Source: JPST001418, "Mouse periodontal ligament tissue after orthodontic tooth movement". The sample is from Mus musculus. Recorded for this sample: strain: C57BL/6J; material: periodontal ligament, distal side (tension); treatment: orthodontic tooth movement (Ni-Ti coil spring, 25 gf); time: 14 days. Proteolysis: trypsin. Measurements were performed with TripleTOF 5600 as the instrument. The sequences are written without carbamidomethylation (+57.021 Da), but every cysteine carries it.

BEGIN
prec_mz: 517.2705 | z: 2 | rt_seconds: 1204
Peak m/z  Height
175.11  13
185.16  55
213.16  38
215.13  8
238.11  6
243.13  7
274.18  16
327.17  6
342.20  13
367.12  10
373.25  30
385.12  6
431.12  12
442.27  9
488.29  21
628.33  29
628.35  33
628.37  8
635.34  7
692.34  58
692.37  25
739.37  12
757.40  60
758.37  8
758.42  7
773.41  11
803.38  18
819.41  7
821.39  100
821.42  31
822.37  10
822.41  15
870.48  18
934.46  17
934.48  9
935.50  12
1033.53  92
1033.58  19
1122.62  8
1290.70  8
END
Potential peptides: {"VLEGM(+15.99)DVVR": 0.99}
Modifications: oxidation on M5; Chemical formula: C43H76N12O15S; Mass error: -0.9 ppm; Backbone bonds with an ion: 6 of 8; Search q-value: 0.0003; Source protein: Peptidyl-prolyl cis-trans isomerase B (Ppib, P24369); Organism: Mus musculus
Fragment assignments: 213.16 b_2+; 274.18 y_2+; 342.20 b_3+; 373.25 y_3+; 488.29 y_4+; 692.34 y_6+; 803.38 y_7-H2O+; 821.39 y_7+; 934.46 y_8+; 1033.53 prec+